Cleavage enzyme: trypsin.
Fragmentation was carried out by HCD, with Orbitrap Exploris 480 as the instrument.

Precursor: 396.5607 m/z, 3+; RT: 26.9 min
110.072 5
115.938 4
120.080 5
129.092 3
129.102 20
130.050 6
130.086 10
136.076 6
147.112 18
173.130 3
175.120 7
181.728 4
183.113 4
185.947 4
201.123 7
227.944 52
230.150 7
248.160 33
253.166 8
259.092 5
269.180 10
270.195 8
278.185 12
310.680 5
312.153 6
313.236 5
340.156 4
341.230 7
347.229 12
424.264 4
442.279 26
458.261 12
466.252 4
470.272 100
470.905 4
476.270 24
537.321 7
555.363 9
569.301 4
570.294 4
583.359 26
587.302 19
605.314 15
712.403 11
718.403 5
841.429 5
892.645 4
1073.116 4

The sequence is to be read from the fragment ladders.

Given a precursor m/z of 396.5607 and a charge of 3+, the neutral mass equals 1186.660 Da.

y series | from C-terminus | start H2O + H+ (19.018):
y1 147.112: +128.094 = K
y2 248.160: +101.048 = T
y3 347.229: +99.069 = V
y4 476.270: +129.041 = E
y5 605.314: +129.044 = E
y6 718.403: +113.089 = L/I
Final y -> MH+: 469.26 = residues not identified by this step

Stepping through the b ions from the N-terminus, beginning from a proton (1.007):
b2 270.195: +269.188 = a gap that fits L/I + R (order open)
b3 341.230: +71.035 = A
b4 470.272: +129.042 = E
b5 583.359: +113.087 = L/I
b6 712.403: +129.044 = E
b7 841.429: +129.026 = E
The last b ion falls 328.23 short of MH+ minus water, which corresponds to residues not identified by this step

Partial sequence: [269.188 Da]AELEEVTK. Any L could be I.

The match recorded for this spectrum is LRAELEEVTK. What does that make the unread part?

269.188: LR, 269.185 by calculation
Its calculated mass is 1186.656 Da, and the precursor gives 1186.660.

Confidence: 99%
Peaks accounted for: 147.112 y1+, 248.160 y2+, 347.229 y3+, 476.270 y4+, 605.314 y5+, 718.403 y6+, 270.195 b2+, 341.230 b3+, 470.272 b4+, 583.359 b5+, 712.403 b6+, 841.429 b7+, 129.102 y1-H2O+, 130.086 y1-NH3+, 230.150 y2-H2O+, 458.261 y4-H2O+, 587.302 y5-H2O+, 253.166 b2-NH3+, 313.236 a3+, 442.279 a4+, 555.363 a5+, 173.130 int(VT-CO), 183.113 int(VT-H2O), 201.123 int(VT), 259.092 int(EE)